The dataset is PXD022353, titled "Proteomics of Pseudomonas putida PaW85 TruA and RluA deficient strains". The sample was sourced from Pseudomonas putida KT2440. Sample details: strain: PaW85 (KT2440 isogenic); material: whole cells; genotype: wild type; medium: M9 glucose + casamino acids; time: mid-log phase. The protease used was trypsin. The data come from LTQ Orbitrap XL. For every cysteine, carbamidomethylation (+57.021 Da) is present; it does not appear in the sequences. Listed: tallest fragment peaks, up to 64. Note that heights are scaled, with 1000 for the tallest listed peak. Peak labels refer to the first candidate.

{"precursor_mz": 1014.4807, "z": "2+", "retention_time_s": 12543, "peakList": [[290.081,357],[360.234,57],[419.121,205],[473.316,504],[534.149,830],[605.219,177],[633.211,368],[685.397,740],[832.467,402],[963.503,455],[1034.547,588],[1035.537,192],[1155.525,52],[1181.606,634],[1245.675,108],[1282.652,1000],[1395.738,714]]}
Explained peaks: 360.234 (y3 +GRK), 473.316 (y4 +I), 685.397 (y6 +PD), 832.467 (y7 +F), 963.503 (y8 +M), 1034.547 (y9 +A), 1181.606 (y10 +F), 1282.652 (y11 +T), 1395.738 (y12 +L), 290.081 (b2 +CE), 419.121 (b3 +E), 534.149 (b4 +D), 633.211 (b5 +V), 605.219 (a5)
Matches:
1. CEEDVLTFAMFPDIGRK - 99%
Precursor mass error: -1.2 ppm; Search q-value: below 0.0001; Precursor neutral mass: 2026.947 Da